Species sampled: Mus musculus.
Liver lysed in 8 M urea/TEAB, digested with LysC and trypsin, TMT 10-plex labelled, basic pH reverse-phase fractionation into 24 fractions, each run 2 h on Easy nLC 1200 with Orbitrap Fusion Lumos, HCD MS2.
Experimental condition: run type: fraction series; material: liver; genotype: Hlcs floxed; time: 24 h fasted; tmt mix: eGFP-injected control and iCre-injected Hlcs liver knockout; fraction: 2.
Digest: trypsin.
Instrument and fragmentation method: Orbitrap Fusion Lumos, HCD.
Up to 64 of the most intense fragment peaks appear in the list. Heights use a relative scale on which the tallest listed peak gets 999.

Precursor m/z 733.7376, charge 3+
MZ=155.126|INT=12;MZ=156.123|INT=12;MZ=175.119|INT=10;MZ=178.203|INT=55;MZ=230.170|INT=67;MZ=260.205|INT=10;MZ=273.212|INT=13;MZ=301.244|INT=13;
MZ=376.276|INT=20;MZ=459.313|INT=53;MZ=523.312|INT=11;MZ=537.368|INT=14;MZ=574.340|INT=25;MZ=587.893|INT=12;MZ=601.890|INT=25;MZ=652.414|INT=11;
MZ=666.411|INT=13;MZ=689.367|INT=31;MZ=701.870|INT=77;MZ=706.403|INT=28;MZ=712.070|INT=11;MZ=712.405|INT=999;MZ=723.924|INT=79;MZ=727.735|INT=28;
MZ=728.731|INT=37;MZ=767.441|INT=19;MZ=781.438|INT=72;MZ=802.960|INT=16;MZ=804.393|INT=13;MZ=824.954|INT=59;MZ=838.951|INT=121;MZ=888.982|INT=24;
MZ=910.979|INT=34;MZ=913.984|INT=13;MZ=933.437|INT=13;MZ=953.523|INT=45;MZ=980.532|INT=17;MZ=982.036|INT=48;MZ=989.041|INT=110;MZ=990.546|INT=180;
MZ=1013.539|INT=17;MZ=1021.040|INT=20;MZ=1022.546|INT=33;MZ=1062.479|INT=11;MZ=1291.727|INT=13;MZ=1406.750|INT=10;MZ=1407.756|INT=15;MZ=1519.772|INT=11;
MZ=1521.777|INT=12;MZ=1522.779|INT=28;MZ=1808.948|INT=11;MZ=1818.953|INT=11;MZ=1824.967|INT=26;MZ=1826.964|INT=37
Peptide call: [+229.1629]-K[+229.1629]K[+229.1629]EEEDDDM[+15.9949]K[+229.1629]
Confidence in the match: 0.90
Could also be: none in contention
Mods: a TMT 6/10/11-plex tag on the N-terminus, a TMT 6/10/11-plex tag on K1, a TMT 6/10/11-plex tag on K2, oxidation on M9 and a TMT 6/10/11-plex tag on K10
Chemical formula: C82[13C]16H163N17[15N]4O32S
Mass error: -0.1 ppm
Explained intensity: 59%
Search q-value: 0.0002
From protein: Charged multivesicular body protein 4b (Chmp4b, Q9D8B3)
Location: 206-215
Taxon: Mus musculus
Measured neutral mass: 2198.191 Da
Residues the ladder does not order: K1-E3
Fragment assignments: 230.170 -> tag ion, 376.276 -> y1, 459.313 -> y2-64, 523.312 -> y2, 537.368 -> b3(2+), 574.340 -> y3-64, 601.890 -> b4(2+), 666.411 -> b5(2+), 689.367 -> y4-64, 712.405 -> p-64(3+), 723.924 -> b6(2+), 727.735 -> p-18(3+), 781.438 -> b7(2+), 804.393 -> y5-64, 838.951 -> b8(2+), 933.437 -> y6-64, 1062.479 -> y7-64